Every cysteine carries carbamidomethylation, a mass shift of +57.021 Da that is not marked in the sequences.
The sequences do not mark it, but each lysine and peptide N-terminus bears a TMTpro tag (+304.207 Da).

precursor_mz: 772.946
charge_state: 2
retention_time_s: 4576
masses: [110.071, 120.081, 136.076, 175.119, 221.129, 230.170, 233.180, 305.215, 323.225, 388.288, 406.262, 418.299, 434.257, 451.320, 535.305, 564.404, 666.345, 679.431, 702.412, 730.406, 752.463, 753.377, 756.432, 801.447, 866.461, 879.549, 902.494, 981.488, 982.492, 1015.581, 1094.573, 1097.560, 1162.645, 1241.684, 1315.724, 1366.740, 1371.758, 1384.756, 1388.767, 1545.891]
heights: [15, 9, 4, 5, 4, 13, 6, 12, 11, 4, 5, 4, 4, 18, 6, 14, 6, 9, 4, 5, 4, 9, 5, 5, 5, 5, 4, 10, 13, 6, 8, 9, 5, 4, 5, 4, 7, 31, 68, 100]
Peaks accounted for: {"y1": 451.320, "y2": 564.404, "y3": 679.431, "y5": 879.549, "b1": 406.262, "b2": 535.305, "b3": 666.345, "b4": 753.377, "b5": 866.461, "b6": 981.488, "b7": 1094.573, "cleaved tag": 305.215}
Candidate: TEMSIDLK
Match probability: 99%
PTMs: only the fixed ones
Explained intensity: 23%
Bonds covered: 7 of 7
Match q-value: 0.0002
Apparently also in the isolation window: DGWNQNHFITPVSTLER [z=3] - y1 175.119, y7 801.447, y8 902.494, y9 1015.581, y10 1162.645

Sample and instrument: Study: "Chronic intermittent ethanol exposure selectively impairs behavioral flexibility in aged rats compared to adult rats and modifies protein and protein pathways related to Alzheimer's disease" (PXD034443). The sample was obtained from Rattus norvegicus. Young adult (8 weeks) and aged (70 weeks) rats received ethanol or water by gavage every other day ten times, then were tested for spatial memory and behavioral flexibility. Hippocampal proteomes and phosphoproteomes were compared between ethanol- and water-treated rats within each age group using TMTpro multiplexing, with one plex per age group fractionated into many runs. Enzyme used for proteolysis: trypsin. Run on Q Exactive HF.